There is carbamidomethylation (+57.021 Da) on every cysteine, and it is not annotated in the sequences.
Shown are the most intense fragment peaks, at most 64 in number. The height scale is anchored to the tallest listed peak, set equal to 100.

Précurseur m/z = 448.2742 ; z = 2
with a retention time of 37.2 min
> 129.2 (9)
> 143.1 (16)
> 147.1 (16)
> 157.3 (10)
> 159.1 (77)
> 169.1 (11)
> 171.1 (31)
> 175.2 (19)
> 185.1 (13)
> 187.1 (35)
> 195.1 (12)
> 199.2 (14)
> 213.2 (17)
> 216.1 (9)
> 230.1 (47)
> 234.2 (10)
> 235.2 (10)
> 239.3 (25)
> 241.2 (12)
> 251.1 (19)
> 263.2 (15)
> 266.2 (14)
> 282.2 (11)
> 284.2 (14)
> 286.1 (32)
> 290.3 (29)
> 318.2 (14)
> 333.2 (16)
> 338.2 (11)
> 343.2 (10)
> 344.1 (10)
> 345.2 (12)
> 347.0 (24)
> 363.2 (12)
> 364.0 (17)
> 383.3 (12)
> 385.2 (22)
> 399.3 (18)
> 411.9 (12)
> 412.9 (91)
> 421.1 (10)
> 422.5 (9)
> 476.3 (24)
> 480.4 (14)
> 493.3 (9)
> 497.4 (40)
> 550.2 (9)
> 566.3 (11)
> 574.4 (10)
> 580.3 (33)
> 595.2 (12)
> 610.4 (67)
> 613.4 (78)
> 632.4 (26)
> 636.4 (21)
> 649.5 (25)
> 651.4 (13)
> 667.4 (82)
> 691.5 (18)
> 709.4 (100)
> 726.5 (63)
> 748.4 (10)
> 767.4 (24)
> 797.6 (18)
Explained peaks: 147.1 (y1+); 159.1 (a2+); 169.1 (b2-H2O+); 187.1 (b2+); 284.2 (y2+); 286.1 (b3+); 383.3 (y3+); 399.3 (b4+); 497.4 (y4+); 610.4 (y5+); 709.4 (y6+)
Top hit: SVVLNVHK [0.99]
Modifications: none
Molecular formula: C40H70N12O11
Precursor mass error: +5.7 ppm
Bond coverage: 6 of 7
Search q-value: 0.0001
Stretches of unproven order: S1-V2

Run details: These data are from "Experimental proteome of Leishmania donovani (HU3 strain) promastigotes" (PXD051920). In terms of species, the sample is from Leishmania donovani. The sample: strain: HU3; material: promastigote cells; time: mid-logarithmic growth phase; medium: RPMI with 10% fetal bovine serum and hemin. Digestion enzyme: trypsin. Data were collected on LTQ Orbitrap Velos. The fragment scans are low resolution (about ±0.5 m/z).